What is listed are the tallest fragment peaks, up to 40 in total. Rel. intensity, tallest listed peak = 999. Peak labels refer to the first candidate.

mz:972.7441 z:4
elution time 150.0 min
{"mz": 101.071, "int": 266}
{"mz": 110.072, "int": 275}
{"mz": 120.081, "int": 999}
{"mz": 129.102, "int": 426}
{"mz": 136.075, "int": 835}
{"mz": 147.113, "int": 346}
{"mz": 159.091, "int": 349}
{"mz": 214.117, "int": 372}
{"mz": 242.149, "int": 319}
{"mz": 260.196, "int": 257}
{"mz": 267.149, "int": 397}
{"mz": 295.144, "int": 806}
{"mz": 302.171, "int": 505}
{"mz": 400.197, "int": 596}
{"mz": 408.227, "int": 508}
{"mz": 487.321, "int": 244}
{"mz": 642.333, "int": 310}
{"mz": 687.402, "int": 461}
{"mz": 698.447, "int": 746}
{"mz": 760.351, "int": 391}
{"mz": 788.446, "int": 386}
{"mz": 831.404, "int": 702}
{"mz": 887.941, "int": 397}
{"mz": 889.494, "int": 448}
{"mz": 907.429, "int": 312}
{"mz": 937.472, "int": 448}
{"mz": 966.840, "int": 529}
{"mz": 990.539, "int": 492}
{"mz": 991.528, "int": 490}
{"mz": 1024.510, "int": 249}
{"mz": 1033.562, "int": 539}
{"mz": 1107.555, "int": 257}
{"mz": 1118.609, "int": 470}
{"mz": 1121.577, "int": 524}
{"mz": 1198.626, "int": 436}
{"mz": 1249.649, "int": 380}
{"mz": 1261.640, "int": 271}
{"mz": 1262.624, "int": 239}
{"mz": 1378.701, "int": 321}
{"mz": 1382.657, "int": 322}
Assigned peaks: {"y(1) +K": 147.113, "y(2) +L": 260.196, "y(4) +NL": 487.321, "y(6) +AE": 687.402, "y(7) +T": 788.446, "y(8) +T": 889.494, "y(9) +T": 990.539, "y(10) +M": 1121.577, "y(11) +Q": 1249.649, "y(12) +E": 1378.701, "b(2) +VN": 214.117, "b(3) +W": 400.197, "b(5) +LE": 642.333, "b(10)": 1261.640, "y(1)-H2O": 129.102, "int. QL": 242.149, "immonium Q": 101.071, "immonium F": 120.081, "immonium Y": 136.075, "immonium W": 159.091}
Rank 1: VNWLEYQTNIITFYNQLQQLEQMTTTAENLLK - 0.90
PTMs: none
Elemental formula: C175H271N43O55S
Precursor mass error: +0.6 ppm
Source protein: Dystrophin (Dmd, P11531)
Species: Mus musculus

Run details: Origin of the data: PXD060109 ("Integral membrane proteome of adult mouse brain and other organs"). Origin (species): Mus musculus. Experimental condition: genotype: wild type; material: heart; extract: integral membrane fraction (carbonate-extracted); time: adult. Proteins were subjected to digestion with trypsin.